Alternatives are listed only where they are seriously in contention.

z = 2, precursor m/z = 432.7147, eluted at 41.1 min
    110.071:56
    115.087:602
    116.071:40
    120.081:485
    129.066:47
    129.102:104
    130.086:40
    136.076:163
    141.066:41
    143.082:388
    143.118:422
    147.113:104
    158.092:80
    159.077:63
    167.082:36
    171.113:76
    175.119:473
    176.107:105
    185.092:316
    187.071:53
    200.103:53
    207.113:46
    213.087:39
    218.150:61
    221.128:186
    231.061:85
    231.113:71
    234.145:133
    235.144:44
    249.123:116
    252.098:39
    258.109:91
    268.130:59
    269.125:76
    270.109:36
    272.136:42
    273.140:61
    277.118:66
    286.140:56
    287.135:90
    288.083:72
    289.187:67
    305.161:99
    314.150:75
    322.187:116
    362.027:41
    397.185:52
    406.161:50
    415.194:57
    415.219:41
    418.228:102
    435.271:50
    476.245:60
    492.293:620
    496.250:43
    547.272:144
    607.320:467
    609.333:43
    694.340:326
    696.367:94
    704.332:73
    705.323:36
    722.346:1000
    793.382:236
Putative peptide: AADDGLFR - 99%
Formula: C37H57N11O13 | Calculated mass: 863.4137 Da | Precursor mass error: +1.3 ppm | Cleavages seen: 7 of 7 | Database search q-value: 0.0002 | Protein's organism: Mus musculus | Observed mass: 863.415 Da | Order not fixed by the main ion series: none
Assigned peaks:
    110.071:56 "n/a"
    115.087:602 "a2"
    116.071:40 "n/a"
    120.081:485 "F immonium"
    129.066:47 "n/a"
    129.102:104 "n/a"
    130.086:40 "n/a"
    136.076:163 "n/a"
    141.066:41 "n/a"
    143.082:388 "b2"
    143.118:422 "internal GL-CO"
    147.113:104 "n/a"
    158.092:80 "y1-NH3"
    159.077:63 "internal AD-CO"
    167.082:36 "n/a"
    171.113:76 "internal GL"
    175.119:473 "y1"
    176.107:105 "n/a"
    185.092:316 "n/a"
    187.071:53 "internal AD"
    200.103:53 "n/a"
    207.113:46 "n/a"
    213.087:39 "n/a"
    218.150:61 "n/a"
    221.128:186 "n/a"
    231.061:85 "internal DD"
    231.113:71 "n/a"
    234.145:133 "n/a"
    235.144:44 "n/a"
    249.123:116 "n/a"
    252.098:39 "n/a"
    258.109:91 "b3"
    268.130:59 "n/a"
    269.125:76 "n/a"
    270.109:36 "n/a"
    272.136:42 "n/a"
    273.140:61 "n/a"
    277.118:66 "n/a"
    286.140:56 "internal DGL"
    287.135:90 "n/a"
    288.083:72 "internal DDG"
    289.187:67 "n/a"
    305.161:99 "y2-NH3"
    314.150:75 "n/a"
    322.187:116 "y2"
    362.027:41 "n/a"
    397.185:52 "n/a"
    406.161:50 "n/a"
    415.194:57 "n/a"
    415.219:41 "n/a"
    418.228:102 "n/a"
    435.271:50 "y3"
    476.245:60 "n/a"
    492.293:620 "y4"
    496.250:43 "n/a"
    547.272:144 "n/a"
    607.320:467 "y5"
    609.333:43 "n/a"
    694.340:326 "n/a"
    696.367:94 "n/a"
    704.332:73 "y6-H2O"
    705.323:36 "y6-NH3"
    722.346:1000 "y6"
    793.382:236 "y7"

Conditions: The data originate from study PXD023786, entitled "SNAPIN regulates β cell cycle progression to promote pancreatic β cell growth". Sample: Mus musculus. The sample: strain: Min6; material: pancreatic beta cell line cells; treatment: anti-Flag pull-down; extract: Flag immunoprecipitation eluate. Digested with trypsin. For these measurements the instrument was Orbitrap Fusion Lumos and fragmentation was done by HCD.